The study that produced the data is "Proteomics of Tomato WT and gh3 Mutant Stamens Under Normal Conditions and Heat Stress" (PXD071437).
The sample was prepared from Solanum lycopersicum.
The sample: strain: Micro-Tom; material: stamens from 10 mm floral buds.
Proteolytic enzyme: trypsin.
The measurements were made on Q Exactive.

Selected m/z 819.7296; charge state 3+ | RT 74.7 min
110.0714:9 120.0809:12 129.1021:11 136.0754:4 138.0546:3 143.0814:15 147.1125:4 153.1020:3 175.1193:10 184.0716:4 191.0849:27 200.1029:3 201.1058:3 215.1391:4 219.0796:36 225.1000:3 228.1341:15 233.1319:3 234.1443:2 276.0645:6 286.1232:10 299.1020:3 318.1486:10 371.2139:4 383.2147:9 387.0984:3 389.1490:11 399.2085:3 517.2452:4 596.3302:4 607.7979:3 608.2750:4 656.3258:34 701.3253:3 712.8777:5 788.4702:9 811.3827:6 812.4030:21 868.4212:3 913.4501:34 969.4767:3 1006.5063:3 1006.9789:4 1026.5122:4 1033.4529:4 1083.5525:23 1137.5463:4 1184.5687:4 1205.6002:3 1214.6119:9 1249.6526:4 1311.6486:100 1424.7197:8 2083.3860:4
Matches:
#1 SMVQAQDC(cam)LLPMGITSENVAHR, 0.99
Mods: carbamidomethylation on C8; Error: +2.4 ppm; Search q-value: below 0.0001; Taxon: Solanum lycopersicum; Neutral mass: 2456.167 Da; Stretches of unproven order: S1-M2, Q6-L9, S16-E17, N18-V19, A20-H21
Peak annotations:
110.0714	imm H
175.1193	y1
191.0849	a2
200.1029	internal QA
215.1391	internal IT
219.0796	b2
228.1341	internal VQ
233.1319	y4-NH3²⁺
276.0645	internal DC(cam)
286.1232	internal PMG
318.1486	b3
383.2147	y3
389.1490	internal DC(cam)L
399.2085	internal LPMG
517.2452	b5
596.3302	y5
607.7979	y11²⁺
656.3258	y12²⁺
712.8777	y13²⁺
812.4030	y7
913.4501	y8
1006.5063	y18²⁺
1026.5122	y9
1033.4529	b9
1083.5525	y10
1214.6119	y11
1311.6486	y12
1424.7197	y13